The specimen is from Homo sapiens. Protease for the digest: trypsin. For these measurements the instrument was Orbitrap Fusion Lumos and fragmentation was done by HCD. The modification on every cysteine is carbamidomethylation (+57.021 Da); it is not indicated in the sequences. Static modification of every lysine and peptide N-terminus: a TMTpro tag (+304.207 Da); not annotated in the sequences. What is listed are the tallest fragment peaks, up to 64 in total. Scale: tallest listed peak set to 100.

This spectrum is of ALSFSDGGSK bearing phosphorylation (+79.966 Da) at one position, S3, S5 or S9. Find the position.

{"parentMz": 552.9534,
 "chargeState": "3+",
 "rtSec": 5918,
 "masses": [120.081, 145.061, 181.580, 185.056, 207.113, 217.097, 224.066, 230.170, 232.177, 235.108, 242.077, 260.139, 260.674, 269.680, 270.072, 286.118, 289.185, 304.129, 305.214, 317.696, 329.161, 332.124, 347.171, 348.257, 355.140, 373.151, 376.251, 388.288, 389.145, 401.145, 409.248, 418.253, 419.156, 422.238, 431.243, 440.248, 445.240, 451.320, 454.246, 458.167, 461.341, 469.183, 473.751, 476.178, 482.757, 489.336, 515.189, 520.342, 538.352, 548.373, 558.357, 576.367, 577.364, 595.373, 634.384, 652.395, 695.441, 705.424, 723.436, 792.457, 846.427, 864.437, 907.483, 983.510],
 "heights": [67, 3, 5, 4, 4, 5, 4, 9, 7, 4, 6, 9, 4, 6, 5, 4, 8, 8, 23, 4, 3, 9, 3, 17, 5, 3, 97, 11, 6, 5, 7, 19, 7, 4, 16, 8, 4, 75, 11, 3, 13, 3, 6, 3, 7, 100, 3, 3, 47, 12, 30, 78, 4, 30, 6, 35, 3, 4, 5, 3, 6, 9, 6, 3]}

The modification resides on S5; written in full, ALSFS[+79.9663]DGGSK. What is seen for b3 at 576.367 and b4 at 723.436 fits S5 and does not fit S3. Checked against y2 at 538.352, y3 at 595.373 and y4 at 652.395: S5 fits, no fit for S9.

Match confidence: high
Peaks accounted for: immonium F (120.081), int GS (145.061), int SF-CO (207.113), int SF-H2O (217.097), int SF (235.108), y2-H2O 2+ (260.674), y2 2+ (269.680), y3-H2O 2+ (289.185), cleaved tag (305.214), y4-H2O 2+ (317.696), a1 (348.257), b1 (376.251), y1 (451.320), a2 (461.341), b2 (489.336), int LSFS[+79.9663] (515.189), y2-H2O (520.342), y2 (538.352), a3 (548.373), b3-H2O (558.357), b3 (576.367), y3-H2O (577.364), y3 (595.373), y4-H2O (634.384), y4 (652.395), a4 (695.441), b4-H2O (705.424), b4 (723.436), b5-H3PO4 (792.457), b6-H3PO4 (907.483), y7-H3PO4 (983.510)